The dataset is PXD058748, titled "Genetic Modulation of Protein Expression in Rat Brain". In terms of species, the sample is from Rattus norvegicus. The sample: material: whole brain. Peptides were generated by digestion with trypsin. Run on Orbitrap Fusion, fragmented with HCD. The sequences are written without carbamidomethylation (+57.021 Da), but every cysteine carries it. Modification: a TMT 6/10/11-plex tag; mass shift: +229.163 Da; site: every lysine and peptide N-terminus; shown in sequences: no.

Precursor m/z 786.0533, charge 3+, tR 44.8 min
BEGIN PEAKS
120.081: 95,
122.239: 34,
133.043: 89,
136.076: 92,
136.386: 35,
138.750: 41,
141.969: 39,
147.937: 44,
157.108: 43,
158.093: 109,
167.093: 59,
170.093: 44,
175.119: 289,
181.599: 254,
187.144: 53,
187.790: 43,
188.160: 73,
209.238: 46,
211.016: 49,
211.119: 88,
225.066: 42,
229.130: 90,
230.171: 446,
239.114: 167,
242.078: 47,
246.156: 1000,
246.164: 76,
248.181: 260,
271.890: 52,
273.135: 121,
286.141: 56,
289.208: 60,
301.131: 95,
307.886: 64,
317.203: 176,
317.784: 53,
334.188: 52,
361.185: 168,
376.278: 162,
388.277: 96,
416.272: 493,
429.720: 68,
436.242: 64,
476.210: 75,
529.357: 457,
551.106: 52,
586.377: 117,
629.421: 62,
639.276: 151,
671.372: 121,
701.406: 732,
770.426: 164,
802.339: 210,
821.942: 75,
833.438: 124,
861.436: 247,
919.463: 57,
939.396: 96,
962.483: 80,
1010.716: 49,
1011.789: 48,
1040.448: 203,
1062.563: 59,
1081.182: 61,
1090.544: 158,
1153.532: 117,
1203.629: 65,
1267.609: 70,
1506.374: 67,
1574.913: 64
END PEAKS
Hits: {"SVIGDCTQLLTHYYDDAR": "99%"}
Modifications: only the fixed ones
Molecular formula: C99[13C]4H159N26[15N]O34S
Precursor mass error: +0.5 ppm
Matched intensity: 70%
Backbone bonds with an ion: 17 of 17
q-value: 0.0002
Protein match: Long-chain-fatty-acid--CoA ligase 6 (Acsl6, P33124)
Residues: 73-90
Observed mass: 2355.138 Da
Assigned peaks:
  246.16 y2
  701.41 b5
  416.27 b2
  529.36 b3
  230.17 tag ion
  175.12 y1
  861.44 b6
  802.34 y6
  1040.45 y8
  317.20 b1
  361.19 y3
  239.11 TH internal
  1090.54 b8
  639.28 y5
  833.44 a6
  273.14 HY-28 internal
  1153.53 y9
  586.38 b4
  158.09 y1-17
  939.40 y7
  388.28 a2
  301.13 HY internal
  136.08 Y immonium
  229.13 y2-17
  133.04 C(cam) immonium
  211.12 TH-28 internal
  962.48 b7
  476.21 y4
  1203.63 b9
  289.21 a1
  286.14 IGD internal
  157.11 y1-18